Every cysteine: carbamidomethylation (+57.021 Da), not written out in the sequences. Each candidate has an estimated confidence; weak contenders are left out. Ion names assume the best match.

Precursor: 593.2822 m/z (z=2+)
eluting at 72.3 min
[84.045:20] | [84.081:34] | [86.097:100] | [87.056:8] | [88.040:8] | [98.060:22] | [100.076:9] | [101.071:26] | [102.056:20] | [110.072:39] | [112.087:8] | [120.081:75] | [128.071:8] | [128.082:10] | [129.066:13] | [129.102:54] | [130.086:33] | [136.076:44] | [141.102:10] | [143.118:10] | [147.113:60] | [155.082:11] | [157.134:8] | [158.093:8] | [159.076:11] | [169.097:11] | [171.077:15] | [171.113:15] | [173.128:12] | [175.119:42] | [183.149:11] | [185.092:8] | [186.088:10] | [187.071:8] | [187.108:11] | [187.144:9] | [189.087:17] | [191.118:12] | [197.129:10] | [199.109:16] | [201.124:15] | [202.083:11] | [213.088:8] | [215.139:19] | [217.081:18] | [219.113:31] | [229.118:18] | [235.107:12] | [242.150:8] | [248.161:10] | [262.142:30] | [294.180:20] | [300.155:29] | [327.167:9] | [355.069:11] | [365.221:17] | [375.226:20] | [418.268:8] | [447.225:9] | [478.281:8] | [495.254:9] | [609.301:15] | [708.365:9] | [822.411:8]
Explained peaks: 147.11 y1 +K; 294.18 y2 +F; 495.25 y5 +SGG; 609.30 y6 +N; 708.37 y7 +V; 822.41 y8 +N; 217.08 b2 +TD; 129.10 y1-H2O; 130.09 y1-NH3; 189.09 a2; 202.08 int. SGG; 84.08 Imm-K-NH3; 87.06 Imm-N; 88.04 Imm-D; 120.08 Imm-F
Best candidate: TDFNVNSGGFK (secure)
Modified residues: none
Theoretical neutral mass: 1184.5462 Da
Precursor error: +3.1 ppm
Cleavages seen: 7 of 10
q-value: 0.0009
Protein: Cubilin homolog (cubn-1, Q20911)
Protein positions: 3492-3502

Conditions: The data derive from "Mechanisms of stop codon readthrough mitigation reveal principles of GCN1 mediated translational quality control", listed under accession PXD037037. Organisms in this study: Caenorhabditis elegans and Homo sapiens. Digestion enzyme: trypsin. Mass spectrometer Q Exactive HF, fragmentation HCD.